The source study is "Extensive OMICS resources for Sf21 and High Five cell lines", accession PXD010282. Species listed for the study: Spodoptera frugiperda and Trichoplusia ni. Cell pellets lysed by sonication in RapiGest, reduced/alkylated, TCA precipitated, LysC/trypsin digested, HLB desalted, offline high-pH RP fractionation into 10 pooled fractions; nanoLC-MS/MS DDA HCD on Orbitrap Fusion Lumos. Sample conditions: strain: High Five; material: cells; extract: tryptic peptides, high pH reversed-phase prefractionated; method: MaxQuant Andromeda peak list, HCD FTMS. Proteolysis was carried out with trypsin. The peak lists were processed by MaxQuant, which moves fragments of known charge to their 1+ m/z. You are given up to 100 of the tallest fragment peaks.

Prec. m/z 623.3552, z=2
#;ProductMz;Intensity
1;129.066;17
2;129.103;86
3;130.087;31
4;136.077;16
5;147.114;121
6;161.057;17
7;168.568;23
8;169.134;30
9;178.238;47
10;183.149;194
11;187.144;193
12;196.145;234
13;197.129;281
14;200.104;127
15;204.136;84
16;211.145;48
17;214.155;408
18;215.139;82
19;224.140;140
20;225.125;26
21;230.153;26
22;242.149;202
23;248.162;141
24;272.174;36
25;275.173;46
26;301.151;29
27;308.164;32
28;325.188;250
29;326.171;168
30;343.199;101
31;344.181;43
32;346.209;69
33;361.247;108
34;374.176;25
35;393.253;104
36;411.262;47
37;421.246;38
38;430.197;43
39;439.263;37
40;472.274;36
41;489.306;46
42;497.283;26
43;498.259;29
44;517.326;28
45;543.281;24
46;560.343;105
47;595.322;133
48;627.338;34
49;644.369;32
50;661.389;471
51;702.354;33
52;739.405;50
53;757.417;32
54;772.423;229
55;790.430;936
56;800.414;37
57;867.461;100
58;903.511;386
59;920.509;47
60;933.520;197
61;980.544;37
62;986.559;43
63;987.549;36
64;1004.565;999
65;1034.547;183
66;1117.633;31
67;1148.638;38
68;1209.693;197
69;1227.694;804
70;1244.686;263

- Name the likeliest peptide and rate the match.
  QLTIETAQLTK - very high

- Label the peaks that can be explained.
  y1-H2O	129.103
y1-NH3	130.087
y1	147.114
int(LT-CO)	187.144
int(LT-H2O)	197.129
int(AQ)	200.104
a2	214.155
int(LT)	215.139
b2-H2O	224.140
b2-NH3	225.125
y2-H2O	230.153
b2	242.149
y2	248.162
int(TAQ)	301.151
b3-H2O	325.188
b3-NH3	326.171
b3	343.199
int(TIE)	344.181
y3	361.247
int(ETAQ)	430.197
b4-NH3	439.263
y4-NH3	472.274
y4	489.306
y5	560.343
y6-NH3	644.369
y6	661.389
b7-H2O	739.405
b7	757.417
y7-H2O	772.423
y7	790.430
b8-H2O	867.461
y8	903.511
b9-H2O	980.544
y9-H2O	986.559
y9-NH3	987.549
y9	1004.565

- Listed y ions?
  y1, y2, y3, y4, y5, y6, y7, y8 and y9.

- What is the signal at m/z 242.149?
  It is b2 at m/z 242.149: the first 2 residues (QL), charge 1+.

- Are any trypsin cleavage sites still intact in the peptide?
  Zero.

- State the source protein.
  Structural maintenance of chromosomes protein (LOC113499145, A0A7E5W3U5, Trichoplusia ni), residues 956 to 966.